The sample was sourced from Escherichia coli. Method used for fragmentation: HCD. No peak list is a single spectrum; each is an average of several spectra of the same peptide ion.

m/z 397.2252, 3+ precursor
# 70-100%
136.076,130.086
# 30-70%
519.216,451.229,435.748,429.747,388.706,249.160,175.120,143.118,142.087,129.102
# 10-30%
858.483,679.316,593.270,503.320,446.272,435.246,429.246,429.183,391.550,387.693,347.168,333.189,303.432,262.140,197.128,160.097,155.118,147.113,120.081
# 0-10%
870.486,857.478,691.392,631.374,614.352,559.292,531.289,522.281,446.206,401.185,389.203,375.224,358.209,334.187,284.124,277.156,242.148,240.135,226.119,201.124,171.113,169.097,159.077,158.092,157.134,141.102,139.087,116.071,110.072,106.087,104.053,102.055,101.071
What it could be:
1. KEGMIQKIDK: 99%
Chemical formula: C51H92N14O16S; Calculated monoisotopic mass: 1188.6536 Da; Organism: Escherichia coli; Order not shown by the fragments: E2-M4
Annotated peaks:
| m/z | ion |
|---|---|
| 101.071 | immonium Q |
| 102.055 | immonium E |
| 104.053 | immonium M |
| 129.102 | y1-H2O |
| 130.086 | y1-NH3 |
| 147.113 | y1 |
| 240.135 | b2-H2O |
| 262.140 | y2 |
| 375.224 | y3 |
| 391.550 | precursor-NH3(3+) |
| 429.183 | b4-NH3 |
| 429.246 | y7-H2O(2+) |
| 429.747 | y7-NH3(2+) |
| 446.206 | b4 |
| 503.320 | y4 |
| 522.281 | b9(2+) |
| 531.289 | y9(2+) |
| 559.292 | b5 |
| 614.352 | y5-NH3 |
| 631.374 | y5 |
| 858.483 | y7-NH3 |